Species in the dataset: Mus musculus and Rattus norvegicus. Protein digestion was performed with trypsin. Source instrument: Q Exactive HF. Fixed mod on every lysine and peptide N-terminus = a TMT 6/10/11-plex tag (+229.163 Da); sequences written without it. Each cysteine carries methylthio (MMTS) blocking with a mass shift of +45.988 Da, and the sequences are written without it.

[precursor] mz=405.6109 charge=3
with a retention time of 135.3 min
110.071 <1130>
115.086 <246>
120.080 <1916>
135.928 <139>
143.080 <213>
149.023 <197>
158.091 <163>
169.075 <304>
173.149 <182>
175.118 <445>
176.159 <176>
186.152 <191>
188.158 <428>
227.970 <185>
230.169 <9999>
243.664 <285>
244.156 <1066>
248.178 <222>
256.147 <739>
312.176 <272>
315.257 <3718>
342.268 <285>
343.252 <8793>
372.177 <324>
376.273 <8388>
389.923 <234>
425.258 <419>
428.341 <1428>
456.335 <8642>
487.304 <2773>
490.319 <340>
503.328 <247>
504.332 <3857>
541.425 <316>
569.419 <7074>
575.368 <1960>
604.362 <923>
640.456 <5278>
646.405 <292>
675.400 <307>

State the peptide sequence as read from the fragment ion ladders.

Taking the precursor at m/z 405.6109 with its charge of 3+, we get a neutral mass of 1213.811 Da.

y ions in order from the C-terminus, measured from water plus a proton (19.018):
y1 376.273: +357.255 = K(+229.16)
y2 504.332: +128.059 = Q
y3 575.368: +71.036 = A
y4 646.405: +71.037 = A
Last y ion to MH+: 568.41 = a stretch that the mass alone does not identify

b series read N-terminus first; origin at a proton (1.007):
b1 343.252: +342.245 = L/I with the terminal +229.16
b2 456.335: +113.083 = L/I
b3 569.419: +113.084 = L/I
b4 640.456: +71.037 = A
From the final b ion to the whole peptide (MH+ minus water): 556.35 = a stretch that the mass alone does not identify

The matching sequence is LLIAAQK, which has a calculated mass of 1213.816 Da. The masses do not tell L from I, so that choice is not read from the ladders.

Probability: 0.99
What each peak is: 376.273 is y1; 504.332 is y2; 575.368 is y3; 646.405 is y4; 343.252 is b1; 456.335 is b2; 569.419 is b3; 640.456 is b4; 487.304 is y2-NH3; 244.156 is y2-NH3++; 315.257 is a1; 428.341 is a2; 541.425 is a3; 115.086 is int(AA-CO); 143.080 is int(AA); 230.169 is whole tag